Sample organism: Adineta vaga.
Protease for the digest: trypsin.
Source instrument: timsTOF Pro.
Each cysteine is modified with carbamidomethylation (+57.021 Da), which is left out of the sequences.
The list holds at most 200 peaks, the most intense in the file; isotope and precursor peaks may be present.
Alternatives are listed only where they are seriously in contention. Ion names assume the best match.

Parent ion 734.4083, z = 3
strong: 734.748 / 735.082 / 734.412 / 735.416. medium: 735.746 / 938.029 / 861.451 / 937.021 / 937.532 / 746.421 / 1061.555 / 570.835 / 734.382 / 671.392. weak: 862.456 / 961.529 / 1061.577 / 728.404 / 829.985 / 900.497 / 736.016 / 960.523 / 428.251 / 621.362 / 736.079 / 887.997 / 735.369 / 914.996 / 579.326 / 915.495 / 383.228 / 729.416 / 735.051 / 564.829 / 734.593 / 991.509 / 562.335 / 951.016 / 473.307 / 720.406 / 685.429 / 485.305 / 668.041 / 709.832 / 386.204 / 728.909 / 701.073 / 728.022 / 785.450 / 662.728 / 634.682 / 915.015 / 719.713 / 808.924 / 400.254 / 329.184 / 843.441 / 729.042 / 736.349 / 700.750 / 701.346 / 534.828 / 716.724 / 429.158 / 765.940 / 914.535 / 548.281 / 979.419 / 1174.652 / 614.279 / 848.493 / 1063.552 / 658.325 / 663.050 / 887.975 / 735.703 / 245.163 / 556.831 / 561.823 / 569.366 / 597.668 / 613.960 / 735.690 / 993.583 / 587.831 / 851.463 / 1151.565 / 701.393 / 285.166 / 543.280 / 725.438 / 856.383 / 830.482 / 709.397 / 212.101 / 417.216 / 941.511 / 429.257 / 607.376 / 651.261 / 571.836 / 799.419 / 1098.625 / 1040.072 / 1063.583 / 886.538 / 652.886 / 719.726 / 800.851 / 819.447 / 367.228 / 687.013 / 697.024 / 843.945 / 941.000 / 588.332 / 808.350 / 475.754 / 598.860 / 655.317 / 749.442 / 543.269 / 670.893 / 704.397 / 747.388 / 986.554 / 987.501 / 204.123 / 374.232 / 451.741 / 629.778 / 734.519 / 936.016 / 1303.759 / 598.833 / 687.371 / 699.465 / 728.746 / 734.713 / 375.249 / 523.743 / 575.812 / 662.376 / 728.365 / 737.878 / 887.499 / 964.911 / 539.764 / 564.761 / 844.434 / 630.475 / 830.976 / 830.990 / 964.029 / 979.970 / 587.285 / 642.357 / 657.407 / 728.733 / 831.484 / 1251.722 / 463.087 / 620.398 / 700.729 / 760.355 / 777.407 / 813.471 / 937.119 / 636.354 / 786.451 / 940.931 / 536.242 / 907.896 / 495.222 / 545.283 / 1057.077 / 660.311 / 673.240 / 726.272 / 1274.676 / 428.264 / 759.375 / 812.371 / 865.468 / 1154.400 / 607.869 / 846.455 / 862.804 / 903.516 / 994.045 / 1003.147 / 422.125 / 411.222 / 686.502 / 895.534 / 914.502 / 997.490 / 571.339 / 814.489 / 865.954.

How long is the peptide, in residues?
A total of 20 residues.

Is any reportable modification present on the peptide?
No, none.

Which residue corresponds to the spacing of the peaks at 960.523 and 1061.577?
That is a gap of 101.054, so it matches threonine (T) (residue mass 101.048).

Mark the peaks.
329.18 b3, 400.25 a4, 411.22 b4-NH3, 428.25 b4, 429.26 b4 13C, 473.31 y5, 543.28 b5, 561.82 b10-H2O^2, 562.34 b10-NH3^2, 569.37 y6-NH3, 570.84 b10^2, 571.34 b10^2 13C, 571.84 b10^2 13C2, 579.33 y11-NH3^2, 587.83 y11^2, 588.33 y11^2 13C, 621.36 b11^2, 662.38 b12-NH3^2, 670.89 b12^2, 700.73 y19^3, 709.40 y13^2, 728.40 b13^2, 728.91 b13^2 13C, 729.42 b13^2 13C2, 734.41 precursor^3, 746.42 y7, 765.94 y14^2, 799.42 b14-H2O^2, 829.99 y15^2, 830.48 y15^2 13C, 830.99 y15^2 13C2, 831.48 y15^2 13C3, 843.44 y8-H2O, 844.43 y8-NH3, 861.45 y8, 862.46 y8 13C, 887.50 y16^2, 914.50 b16^2, 937.02 y17^2, 941.00 b17-H2O^2, 960.52 y9, 961.53 y9 13C, 993.58 y18^2, 1061.58 y10, 1174.65 y11

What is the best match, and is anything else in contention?
TNLVDKLDKLTVDCLVAVGK (secure, 99%)